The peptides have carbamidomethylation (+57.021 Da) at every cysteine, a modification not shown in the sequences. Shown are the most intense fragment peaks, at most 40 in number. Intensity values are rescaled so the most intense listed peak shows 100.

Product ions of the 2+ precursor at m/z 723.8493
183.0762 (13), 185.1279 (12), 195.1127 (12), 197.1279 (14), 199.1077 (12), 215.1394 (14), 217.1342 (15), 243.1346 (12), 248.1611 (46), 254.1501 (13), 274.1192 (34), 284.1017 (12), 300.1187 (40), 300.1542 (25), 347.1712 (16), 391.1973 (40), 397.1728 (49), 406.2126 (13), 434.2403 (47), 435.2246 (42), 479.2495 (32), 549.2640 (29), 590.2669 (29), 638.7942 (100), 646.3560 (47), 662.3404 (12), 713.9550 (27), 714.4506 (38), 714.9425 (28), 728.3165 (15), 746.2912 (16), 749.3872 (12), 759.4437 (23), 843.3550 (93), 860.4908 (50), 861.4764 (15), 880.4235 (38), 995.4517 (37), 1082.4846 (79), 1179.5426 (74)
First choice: GIPPSDMSIDWTK
P(correct): 99%
Lower-ranked matches: n/a
Mods: none
Precursor mass error: -1.4 ppm
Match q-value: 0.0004
Precursor neutral mass: 1445.684 Da
Cleavage: one end was not made by the enzyme
Assigned peaks:
183.0762 13 ?
185.1279 12 ?
195.1127 12 ?
197.1279 14 ?
199.1077 12 ?
215.1394 14 ?
217.1342 15 ?
243.1346 12 ?
248.1611 46 y2+
254.1501 13 ?
274.1192 34 ?
284.1017 12 ?
300.1187 40 int. PSD
300.1542 25 ?
347.1712 16 ?
391.1973 40 ?
397.1728 49 int. PPSD
406.2126 13 ?
434.2403 47 y3+
435.2246 42 ?
479.2495 32 ?
549.2640 29 y4+
590.2669 29 y10++
638.7942 100 y11++
646.3560 47 ?
662.3404 12 y5+
713.9550 27 ?
714.4506 38 ?
714.9425 28 ?
728.3165 15 ?
746.2912 16 ?
749.3872 12 y6+
759.4437 23 ?
843.3550 93 ?
860.4908 50 ?
861.4764 15 ?
880.4235 38 y7+
995.4517 37 y8+
1082.4846 79 y9+
1179.5426 74 y10+

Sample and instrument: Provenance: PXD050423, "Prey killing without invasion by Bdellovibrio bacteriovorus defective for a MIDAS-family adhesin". Sample conditions: organism: Escherichia coli prey with Bdellovibrio bacteriovorus predator; strain: B. bacteriovorus HD100 Δbd0875 on E. coli S17-1; material: empty bdelloplasts enriched by Percoll gradient; genotype: predator deletion of bd0875 (MIDAS adhesin). The digest was prepared with trypsin. Spectra were recorded on Q Exactive using HCD fragmentation.